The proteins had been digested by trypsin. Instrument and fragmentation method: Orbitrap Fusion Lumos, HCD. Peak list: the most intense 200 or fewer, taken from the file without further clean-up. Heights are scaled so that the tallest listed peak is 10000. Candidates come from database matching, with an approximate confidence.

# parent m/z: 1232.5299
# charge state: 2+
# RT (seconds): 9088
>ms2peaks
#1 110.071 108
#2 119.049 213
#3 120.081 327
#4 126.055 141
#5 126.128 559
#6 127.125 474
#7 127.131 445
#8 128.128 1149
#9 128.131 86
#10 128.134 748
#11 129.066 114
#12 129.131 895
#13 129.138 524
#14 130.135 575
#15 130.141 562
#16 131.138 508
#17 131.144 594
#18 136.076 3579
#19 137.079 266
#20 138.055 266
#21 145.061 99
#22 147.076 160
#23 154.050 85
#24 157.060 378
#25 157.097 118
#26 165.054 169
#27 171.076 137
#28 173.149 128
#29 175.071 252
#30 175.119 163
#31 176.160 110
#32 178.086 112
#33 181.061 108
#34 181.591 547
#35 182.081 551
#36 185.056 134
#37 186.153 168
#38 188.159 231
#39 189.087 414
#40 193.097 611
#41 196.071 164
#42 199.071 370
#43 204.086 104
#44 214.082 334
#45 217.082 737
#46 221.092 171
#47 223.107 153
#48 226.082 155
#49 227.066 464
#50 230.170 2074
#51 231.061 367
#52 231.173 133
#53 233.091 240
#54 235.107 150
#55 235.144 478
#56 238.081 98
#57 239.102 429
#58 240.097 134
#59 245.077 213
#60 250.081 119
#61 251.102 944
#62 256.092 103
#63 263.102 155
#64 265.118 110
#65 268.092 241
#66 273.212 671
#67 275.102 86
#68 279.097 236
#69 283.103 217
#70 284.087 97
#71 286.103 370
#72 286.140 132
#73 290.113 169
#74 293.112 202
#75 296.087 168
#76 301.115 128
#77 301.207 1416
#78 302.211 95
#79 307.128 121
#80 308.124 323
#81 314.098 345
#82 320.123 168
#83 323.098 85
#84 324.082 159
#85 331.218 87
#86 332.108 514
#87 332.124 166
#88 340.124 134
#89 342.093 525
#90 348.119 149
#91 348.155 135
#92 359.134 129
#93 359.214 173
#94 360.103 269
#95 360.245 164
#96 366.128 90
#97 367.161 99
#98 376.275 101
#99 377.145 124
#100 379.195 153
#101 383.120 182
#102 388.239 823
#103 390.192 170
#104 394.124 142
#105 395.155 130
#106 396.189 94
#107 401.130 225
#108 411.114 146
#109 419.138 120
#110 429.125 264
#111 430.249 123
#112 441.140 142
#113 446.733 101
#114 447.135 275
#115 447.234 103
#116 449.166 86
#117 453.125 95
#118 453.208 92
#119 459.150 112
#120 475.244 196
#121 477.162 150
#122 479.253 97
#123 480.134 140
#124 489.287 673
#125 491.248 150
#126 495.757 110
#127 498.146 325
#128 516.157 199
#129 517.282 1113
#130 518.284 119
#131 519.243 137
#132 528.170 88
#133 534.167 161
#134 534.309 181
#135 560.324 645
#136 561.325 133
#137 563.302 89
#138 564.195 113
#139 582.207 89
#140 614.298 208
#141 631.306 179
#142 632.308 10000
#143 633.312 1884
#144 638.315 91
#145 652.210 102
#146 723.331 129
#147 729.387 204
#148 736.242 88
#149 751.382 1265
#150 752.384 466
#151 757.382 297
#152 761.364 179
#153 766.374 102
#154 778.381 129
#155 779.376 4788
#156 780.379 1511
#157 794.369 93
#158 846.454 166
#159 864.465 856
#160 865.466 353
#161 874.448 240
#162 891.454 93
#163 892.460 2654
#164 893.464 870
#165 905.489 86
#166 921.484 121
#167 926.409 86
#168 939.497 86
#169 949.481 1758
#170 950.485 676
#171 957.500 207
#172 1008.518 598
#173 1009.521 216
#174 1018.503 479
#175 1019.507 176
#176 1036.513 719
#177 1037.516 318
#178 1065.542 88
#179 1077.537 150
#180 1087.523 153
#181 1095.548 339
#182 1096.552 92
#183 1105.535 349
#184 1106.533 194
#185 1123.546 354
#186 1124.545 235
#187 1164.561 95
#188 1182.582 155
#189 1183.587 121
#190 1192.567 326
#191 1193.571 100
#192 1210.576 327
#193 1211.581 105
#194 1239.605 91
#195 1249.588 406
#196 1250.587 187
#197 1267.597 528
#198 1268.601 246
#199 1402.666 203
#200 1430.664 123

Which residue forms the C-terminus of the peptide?
Tyrosine, i.e. Y.

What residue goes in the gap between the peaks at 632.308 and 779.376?
The gap is 147.068, which matches phenylalanine (F), residue mass 147.068.

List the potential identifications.
(tmt)-ASEDFLGSSSGYSSEDDYVGY
Confidence in the match: 0.99

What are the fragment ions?
182.081 y(1), 239.102 y(2), 301.207 b(1), 388.239 b(2), 517.282 b(3), 632.308 b(4), 779.376 b(5), 892.460 b(6), 949.481 b(7), 1036.513 b(8), 1123.546 b(9), 1210.576 b(10), 1267.597 b(11), 1430.664 b(12), 221.092 y(2)-H2O, 614.298 b(4)-H2O, 761.364 b(5)-H2O, 874.448 b(6)-H2O, 1018.503 b(8)-H2O, 1105.535 b(9)-H2O, 1192.567 b(10)-H2O, 1249.588 b(11)-H2O, 273.212 a(1), 360.245 a(2), 489.287 a(3), 751.382 a(5), 864.465 a(6), 921.484 a(7), 1008.518 a(8), 1095.548 a(9), 1182.582 a(10), 1239.605 a(11), 1402.666 a(12), 145.061 internal GS, 147.076 internal SS-CO, 157.060 internal SS-H2O, 157.097 internal VG, 175.071 internal SS, 189.087 internal SE-CO, 199.071 internal SE-H2O, 217.082 internal SE, 223.107 internal YS-CO, 227.066 internal ED-H2O, 231.061 internal DD, 233.091 internal YS-H2O, 235.107 internal DF-CO, 245.077 internal ED, 251.102 internal YS, 263.102 internal DF, 279.097 internal DY, 290.113 internal SGY-H2O, 308.124 internal SGY, 314.098 internal SED-H2O, 332.108 internal SED, 342.093 internal EDD-H2O, 360.103 internal EDD, 394.124 internal DDY, 395.155 internal SSGY, 419.138 internal SSED, 447.135 internal SEDD, 120.081 F immonium, 136.076 Y immonium, 230.170 whole tag, 126.128 tag reporter, 127.125 tag reporter, 127.131 tag reporter, 128.128 tag reporter, 128.131 tag reporter, 128.134 tag reporter, 129.131 tag reporter, 129.138 tag reporter, 130.135 tag reporter, 130.141 tag reporter, 131.138 tag reporter, 131.144 tag reporter, 137.079 Y immonium M+1, 231.173 whole tag M+1, 302.211 b(1) M+1, 518.284 b(3) M+1, 633.312 b(4) M+1, 752.384 a(5) M+1, 780.379 b(5) M+1, 865.466 a(6) M+1, 893.464 b(6) M+1, 950.485 b(7) M+1, 1009.521 a(8) M+1, 1019.507 b(8)-H2O M+1, 1037.516 b(8) M+1, 1096.552 a(9) M+1, 1106.533 b(9)-H2O M+1, 1124.545 b(9) M+1, 1183.587 a(10) M+1, 1193.571 b(10)-H2O M+1, 1211.581 b(10) M+1, 1250.587 b(11)-H2O M+1, 1268.601 b(11) M+1

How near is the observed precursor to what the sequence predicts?
Referenced to the computed m/z of 1232.5293, the error is +0.5 ppm.

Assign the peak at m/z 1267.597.
At m/z 1267.597: b(11), corresponding to the first 11 residues (ASEDFLGSSSG), charge 1+.